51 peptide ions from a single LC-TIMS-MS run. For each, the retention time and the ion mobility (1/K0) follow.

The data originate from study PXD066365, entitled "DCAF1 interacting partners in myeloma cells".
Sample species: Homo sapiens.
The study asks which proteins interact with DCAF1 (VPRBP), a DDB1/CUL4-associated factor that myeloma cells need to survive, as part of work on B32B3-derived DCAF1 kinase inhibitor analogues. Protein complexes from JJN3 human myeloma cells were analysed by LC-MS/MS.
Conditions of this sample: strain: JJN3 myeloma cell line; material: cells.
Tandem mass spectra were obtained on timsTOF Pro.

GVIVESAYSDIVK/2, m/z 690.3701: 79.2 min, 1/K0 0.987
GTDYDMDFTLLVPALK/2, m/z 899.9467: 109.1 min, 1/K0 1.079
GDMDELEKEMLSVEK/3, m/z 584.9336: 92.2 min, 1/K0 0.817
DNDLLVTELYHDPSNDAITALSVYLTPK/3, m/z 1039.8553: 113.3 min, 1/K0 1.103
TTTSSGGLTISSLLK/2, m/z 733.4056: 86.9 min, 1/K0 1.005
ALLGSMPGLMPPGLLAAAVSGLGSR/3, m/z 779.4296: 115.7 min, 1/K0 1.055
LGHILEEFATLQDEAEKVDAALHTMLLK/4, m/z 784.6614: 115.5 min, 1/K0 0.998
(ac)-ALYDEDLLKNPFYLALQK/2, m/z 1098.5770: 112.5 min, 1/K0 1.246
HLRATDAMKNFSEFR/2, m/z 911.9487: 90.8 min, 1/K0 1.073
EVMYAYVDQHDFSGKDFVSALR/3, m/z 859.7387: 91.8 min, 1/K0 0.999
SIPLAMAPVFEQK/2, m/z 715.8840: 91.8 min, 1/K0 0.982
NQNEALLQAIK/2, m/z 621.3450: 64.7 min, 1/K0 0.935
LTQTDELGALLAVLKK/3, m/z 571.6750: 103.5 min, 1/K0 0.870
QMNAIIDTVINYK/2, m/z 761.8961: 94.4 min, 1/K0 1.025
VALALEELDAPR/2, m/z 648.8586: 82.7 min, 1/K0 0.945
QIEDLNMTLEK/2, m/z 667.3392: 69.6 min, 1/K0 0.948
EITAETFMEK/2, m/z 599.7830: 67.9 min, 1/K0 0.890
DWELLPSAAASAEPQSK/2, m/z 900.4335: 89.8 min, 1/K0 1.105
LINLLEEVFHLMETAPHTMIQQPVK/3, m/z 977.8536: 117.6 min, 1/K0 1.124
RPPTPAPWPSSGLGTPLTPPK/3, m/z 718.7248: 81.9 min, 1/K0 0.940
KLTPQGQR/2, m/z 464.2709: 11.2 min, 1/K0 0.801
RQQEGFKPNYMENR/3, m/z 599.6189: 38.6 min, 1/K0 0.809
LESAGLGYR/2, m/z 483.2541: 44.8 min, 1/K0 0.799
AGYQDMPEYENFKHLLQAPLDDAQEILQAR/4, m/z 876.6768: 111.2 min, 1/K0 0.905
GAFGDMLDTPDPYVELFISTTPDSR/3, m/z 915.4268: 113.9 min, 1/K0 1.113
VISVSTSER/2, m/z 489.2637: 38.0 min, 1/K0 0.815
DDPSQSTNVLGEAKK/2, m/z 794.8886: 43.2 min, 1/K0 1.008
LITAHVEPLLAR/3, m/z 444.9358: 66.8 min, 1/K0 0.832
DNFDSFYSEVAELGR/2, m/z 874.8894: 104.5 min, 1/K0 1.066
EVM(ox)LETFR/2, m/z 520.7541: 62.7 min, 1/K0 0.871
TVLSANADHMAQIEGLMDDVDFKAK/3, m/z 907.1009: 97.1 min, 1/K0 1.148
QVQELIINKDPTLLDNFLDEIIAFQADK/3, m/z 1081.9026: 118.1 min, 1/K0 1.098
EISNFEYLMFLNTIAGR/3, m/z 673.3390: 112.1 min, 1/K0 0.929
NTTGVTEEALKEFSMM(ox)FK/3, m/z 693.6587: 105.8 min, 1/K0 0.955
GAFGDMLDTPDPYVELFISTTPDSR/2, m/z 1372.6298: 113.9 min, 1/K0 1.363
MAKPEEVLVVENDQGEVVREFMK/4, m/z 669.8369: 91.8 min, 1/K0 0.915
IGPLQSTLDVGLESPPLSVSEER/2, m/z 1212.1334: 100.1 min, 1/K0 1.284
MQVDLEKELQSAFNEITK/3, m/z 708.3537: 108.9 min, 1/K0 0.873
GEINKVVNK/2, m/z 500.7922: 13.5 min, 1/K0 0.824
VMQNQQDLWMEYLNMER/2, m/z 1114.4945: 102.0 min, 1/K0 1.195
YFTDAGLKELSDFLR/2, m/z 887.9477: 105.1 min, 1/K0 1.197
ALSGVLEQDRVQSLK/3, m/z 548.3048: 63.1 min, 1/K0 0.796
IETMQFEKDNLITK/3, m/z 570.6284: 69.2 min, 1/K0 0.845
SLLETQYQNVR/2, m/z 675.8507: 59.7 min, 1/K0 0.972
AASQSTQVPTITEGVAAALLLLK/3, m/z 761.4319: 115.7 min, 1/K0 1.039
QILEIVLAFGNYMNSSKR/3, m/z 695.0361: 109.3 min, 1/K0 0.996
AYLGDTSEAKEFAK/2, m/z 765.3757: 54.1 min, 1/K0 1.064
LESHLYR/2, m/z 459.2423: 54.8 min, 1/K0 0.818
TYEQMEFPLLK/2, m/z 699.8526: 92.4 min, 1/K0 0.962
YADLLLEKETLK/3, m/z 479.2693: 70.8 min, 1/K0 0.813
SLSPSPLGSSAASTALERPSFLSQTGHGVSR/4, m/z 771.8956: 83.4 min, 1/K0 1.012